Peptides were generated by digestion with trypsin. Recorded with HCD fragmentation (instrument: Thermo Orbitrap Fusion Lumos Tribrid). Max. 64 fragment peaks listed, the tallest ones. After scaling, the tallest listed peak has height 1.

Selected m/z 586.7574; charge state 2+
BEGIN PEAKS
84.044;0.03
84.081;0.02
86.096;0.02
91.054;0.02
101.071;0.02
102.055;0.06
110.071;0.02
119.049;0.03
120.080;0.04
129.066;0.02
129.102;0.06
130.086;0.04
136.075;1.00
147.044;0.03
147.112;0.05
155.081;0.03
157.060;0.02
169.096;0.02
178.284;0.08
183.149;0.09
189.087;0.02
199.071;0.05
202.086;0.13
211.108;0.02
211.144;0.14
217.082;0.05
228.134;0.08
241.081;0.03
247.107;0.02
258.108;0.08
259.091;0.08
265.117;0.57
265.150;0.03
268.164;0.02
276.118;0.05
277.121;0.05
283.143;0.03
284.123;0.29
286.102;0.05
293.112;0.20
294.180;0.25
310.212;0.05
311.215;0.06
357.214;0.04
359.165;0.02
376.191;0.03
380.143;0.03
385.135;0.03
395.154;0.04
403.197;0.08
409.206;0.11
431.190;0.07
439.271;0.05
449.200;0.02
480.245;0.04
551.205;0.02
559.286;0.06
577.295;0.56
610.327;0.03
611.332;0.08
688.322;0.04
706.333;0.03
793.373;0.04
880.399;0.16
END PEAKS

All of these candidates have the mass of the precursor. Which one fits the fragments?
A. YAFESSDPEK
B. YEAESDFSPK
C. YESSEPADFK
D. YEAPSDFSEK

Option C, YESSEPADFK. Tally of matched b and y ions: 1 for A, 3 for B, 10 for C and 3 for D.

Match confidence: almost certain
Interpreted peaks:
mz,ion
84.04,immonium E-H2O
84.08,immonium K-NH3
102.06,immonium E
120.08,immonium F
129.10,y1-H2O
130.09,y1-NH3
136.08,immonium Y
147.11,y1
169.10,PA internal
189.09,ES-CO internal
199.07,ES-H2O internal
217.08,ES internal
265.12,a2
284.12,PAD internal
293.11,b2
294.18,y2
380.14,b3
409.21,y3
431.19,PADF internal
480.25,y4
559.29,y5-H2O
577.30,y5
688.32,y6-H2O
706.33,y6
793.37,y7
880.40,y8